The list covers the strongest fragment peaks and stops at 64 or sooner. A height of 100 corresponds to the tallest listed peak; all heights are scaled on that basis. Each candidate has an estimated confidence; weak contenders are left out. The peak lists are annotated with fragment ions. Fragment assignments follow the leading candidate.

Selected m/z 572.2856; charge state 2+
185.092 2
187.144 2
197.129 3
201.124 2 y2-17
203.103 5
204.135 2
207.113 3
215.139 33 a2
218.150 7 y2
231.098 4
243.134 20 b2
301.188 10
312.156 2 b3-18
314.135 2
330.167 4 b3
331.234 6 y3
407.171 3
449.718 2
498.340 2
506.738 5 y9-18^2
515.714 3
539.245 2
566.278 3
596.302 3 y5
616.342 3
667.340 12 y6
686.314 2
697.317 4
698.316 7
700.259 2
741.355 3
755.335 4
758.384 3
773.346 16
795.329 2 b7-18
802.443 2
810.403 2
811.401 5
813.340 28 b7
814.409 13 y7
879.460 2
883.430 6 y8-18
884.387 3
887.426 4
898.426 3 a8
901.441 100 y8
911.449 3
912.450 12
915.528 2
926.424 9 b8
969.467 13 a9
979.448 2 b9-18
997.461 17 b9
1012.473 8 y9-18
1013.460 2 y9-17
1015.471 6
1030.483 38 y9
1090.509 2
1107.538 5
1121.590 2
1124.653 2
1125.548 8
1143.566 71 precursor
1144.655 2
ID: LESFAQDLAK and a sodium ion in place of a proton (+21.982 Da), position not fixed by the fragments
Estimated confidence: very likely, 90%
Other possibilities: nothing close
Protein's organism: Saccharomyces cerevisiae

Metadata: Source species: Saccharomyces cerevisiae. The study asks whether structural motifs in yeast nucleoporins drive co-translational assembly of nuclear pore subcomplexes. Quantitative mass spectrometry of StrepII-tagged Nsp1 pull-downs compared complex composition between Nup57 wild-type and Nup57 mutant strains (alpha-beta domain deletion and CCS1 chimeras with Nup82). Digestion: trypsin. The experiment used Orbitrap Fusion Lumos as its mass spectrometer. Multiply charged fragments may be listed at their singly charged m/z, since the data were charge-deconvoluted.